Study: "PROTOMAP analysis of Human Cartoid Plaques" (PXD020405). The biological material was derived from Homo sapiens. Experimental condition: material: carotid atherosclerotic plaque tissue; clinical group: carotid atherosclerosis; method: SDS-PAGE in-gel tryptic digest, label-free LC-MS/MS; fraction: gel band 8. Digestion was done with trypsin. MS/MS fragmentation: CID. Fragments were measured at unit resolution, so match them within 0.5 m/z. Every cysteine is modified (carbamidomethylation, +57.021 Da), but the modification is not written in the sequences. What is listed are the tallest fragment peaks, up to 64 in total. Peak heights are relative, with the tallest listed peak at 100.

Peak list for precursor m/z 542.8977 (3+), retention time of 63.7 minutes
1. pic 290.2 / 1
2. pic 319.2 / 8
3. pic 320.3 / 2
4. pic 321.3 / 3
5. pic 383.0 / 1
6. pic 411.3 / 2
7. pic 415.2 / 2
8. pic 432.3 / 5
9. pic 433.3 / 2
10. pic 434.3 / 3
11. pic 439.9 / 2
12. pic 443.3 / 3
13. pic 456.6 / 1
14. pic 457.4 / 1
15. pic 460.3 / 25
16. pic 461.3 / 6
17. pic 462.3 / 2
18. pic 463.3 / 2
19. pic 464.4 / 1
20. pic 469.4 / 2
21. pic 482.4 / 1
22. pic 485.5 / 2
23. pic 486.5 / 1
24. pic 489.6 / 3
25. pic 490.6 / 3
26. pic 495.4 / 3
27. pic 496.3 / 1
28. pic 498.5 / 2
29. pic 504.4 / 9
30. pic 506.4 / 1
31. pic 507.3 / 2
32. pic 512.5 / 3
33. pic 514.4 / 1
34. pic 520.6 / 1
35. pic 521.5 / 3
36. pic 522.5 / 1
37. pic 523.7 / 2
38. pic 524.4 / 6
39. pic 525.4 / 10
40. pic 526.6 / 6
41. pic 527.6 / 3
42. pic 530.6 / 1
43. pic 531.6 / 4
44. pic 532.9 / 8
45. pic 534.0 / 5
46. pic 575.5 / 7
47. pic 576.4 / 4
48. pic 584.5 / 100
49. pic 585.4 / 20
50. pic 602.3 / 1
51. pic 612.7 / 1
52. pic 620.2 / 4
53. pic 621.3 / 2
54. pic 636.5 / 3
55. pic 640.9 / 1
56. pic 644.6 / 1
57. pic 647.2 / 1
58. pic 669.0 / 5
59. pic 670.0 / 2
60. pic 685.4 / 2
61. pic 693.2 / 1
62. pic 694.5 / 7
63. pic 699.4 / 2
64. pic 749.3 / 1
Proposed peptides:
#1 MEDDEEETTASTLR (confidence 0.60)
Neutral mass: 1625.671 Da
Explained peaks: 504.4 is y9^2, 620.2 is b5, 621.3 is b5 13C